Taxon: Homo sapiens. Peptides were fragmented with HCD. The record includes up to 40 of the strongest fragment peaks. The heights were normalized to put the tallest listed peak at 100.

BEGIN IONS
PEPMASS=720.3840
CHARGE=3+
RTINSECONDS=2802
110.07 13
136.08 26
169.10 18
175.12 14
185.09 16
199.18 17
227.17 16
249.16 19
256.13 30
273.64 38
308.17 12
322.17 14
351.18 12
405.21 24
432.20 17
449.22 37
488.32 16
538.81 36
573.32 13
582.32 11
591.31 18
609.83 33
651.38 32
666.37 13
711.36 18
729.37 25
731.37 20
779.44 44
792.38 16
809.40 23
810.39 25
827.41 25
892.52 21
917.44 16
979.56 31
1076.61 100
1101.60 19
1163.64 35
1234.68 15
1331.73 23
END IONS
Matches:
* (+42.01)-GHVGGPPPSPASPSIQYSILR [probable]
Modifications: acetylation on the N-terminus | Calculated monoisotopic mass: 2158.1171 Da | Error: +6.0 ppm | Matched intensity: 64% | Species: Homo sapiens | Order taken from the database: G1-S9, S18-L20
Annotation: 1076.61 y9; 779.44 y6; 538.81 y9^2; 1163.64 y10; 651.38 y5; 979.56 y8; 256.13 SPA internal; 136.08 imm(Y); 810.39 b9-H2O; 1331.73 y12; 892.52 y7; 169.10 PA internal; 432.20 b5-H2O; 199.18 IL-CO internal; 185.09 PS internal; 488.32 y4; 227.17 IL internal; 1234.68 y11; 175.12 y1; 666.37 y12^2; 573.32 y10-H2O^2; 110.07 imm(H); 351.18 HVGG internal; 308.17 a3; 582.32 y10^2